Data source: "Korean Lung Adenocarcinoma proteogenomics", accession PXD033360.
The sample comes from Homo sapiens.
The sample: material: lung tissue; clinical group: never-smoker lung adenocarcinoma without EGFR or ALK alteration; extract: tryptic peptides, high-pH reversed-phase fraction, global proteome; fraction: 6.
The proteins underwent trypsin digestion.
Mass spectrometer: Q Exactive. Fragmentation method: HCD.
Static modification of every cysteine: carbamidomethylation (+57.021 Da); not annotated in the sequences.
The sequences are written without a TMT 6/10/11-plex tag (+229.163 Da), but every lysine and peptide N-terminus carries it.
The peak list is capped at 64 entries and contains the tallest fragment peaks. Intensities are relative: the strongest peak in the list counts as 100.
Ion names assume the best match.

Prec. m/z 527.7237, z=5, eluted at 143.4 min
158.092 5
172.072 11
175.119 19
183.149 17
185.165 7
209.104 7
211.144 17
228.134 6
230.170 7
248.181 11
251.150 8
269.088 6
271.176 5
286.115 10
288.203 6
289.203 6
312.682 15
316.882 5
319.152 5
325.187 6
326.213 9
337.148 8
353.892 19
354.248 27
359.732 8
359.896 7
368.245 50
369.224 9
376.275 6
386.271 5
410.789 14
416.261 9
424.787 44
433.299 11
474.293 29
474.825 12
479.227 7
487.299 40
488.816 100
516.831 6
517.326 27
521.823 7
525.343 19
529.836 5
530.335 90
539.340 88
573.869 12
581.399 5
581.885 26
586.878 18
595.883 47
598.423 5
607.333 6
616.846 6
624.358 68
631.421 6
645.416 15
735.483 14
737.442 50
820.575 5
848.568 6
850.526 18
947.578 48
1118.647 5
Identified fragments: 158.092 y1-NH3 | 172.072 NG internal | 175.119 y1 | 183.149 PL-CO internal | 209.104 HA internal | 211.144 PL internal | 228.134 LN internal | 230.170 intact tag | 251.150 HL internal | 271.176 y2-NH3 | 286.115 NGN internal | 288.203 y2 | 312.682 y5++ | 325.187 NPL internal | 326.213 b6+++ | 359.732 b4-NH3++ | 359.896 b7+++ | 368.245 b4++ | 369.224 y6++ | 386.271 b1 | 416.261 y3 | 424.787 b5++ | 474.293 y8++ | 487.299 y4 | 488.816 b6++ | 530.335 b7-H2O++ | 539.340 b7++ | 581.399 b3-NH3 | 586.878 b8-H2O++ | 595.883 b8++ | 598.423 b3 | 607.333 y5-NH3 | 616.846 y11++ | 624.358 y5 | 645.416 b9++ | 735.483 b4 | 737.442 y6 | 820.575 a5 | 848.568 b5 | 850.526 y7 | 947.578 y8 | 1118.647 y10
Candidate peptides:
* RLVHLQTLVLNGNPLLHAQLR, probability 99%
Mods: only the fixed ones
Precursor error: +0.5 ppm
Matched intensity: 79%
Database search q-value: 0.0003
Protein's organism: Homo sapiens